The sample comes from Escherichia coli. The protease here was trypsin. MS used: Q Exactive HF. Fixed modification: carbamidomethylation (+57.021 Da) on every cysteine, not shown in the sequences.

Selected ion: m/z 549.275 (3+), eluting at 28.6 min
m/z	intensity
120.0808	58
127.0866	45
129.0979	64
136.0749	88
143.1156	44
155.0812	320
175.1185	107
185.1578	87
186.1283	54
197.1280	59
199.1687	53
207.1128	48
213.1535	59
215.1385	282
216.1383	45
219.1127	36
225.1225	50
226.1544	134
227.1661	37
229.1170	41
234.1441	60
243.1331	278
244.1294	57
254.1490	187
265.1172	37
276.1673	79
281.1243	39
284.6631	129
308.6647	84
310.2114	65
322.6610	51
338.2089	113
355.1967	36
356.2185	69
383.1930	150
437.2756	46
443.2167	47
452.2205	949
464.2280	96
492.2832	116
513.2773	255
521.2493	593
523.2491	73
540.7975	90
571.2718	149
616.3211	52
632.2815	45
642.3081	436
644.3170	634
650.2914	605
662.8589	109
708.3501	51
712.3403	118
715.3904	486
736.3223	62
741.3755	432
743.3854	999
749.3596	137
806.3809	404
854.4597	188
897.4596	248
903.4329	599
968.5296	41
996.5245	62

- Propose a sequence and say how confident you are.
  IRNEMVPGVEGGMTR
How sure: confident

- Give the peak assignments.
  127.0866 [b(2)-NH3²⁺] | 155.0812 [internal-PG] | 175.1185 [y(1)] | 197.1280 [internal-VP] | 229.1170 [internal-VE] | 254.1490 [internal-VPG] | 276.1673 [y(2)] | 322.6610 [b(5)²⁺] | 383.1930 [internal-PGVE] | 443.2167 [y(9)-H2O²⁺] | 452.2205 [y(9)²⁺] | 464.2280 [y(4)] | 513.2773 [b(4)] | 521.2493 [y(5)] | 616.3211 [a(5)] | 632.2815 [y(6)-H2O] | 644.3170 [b(5)] | 650.2914 [y(6)] | 715.3904 [a(6)] | 743.3854 [b(6)] | 749.3596 [y(7)] | 806.3809 [y(8)] | 897.4596 [b(8)] | 903.4329 [y(9)] | 968.5296 [a(9)] | 996.5245 [b(9)]

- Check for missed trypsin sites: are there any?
  The sequence shows 1: after R2.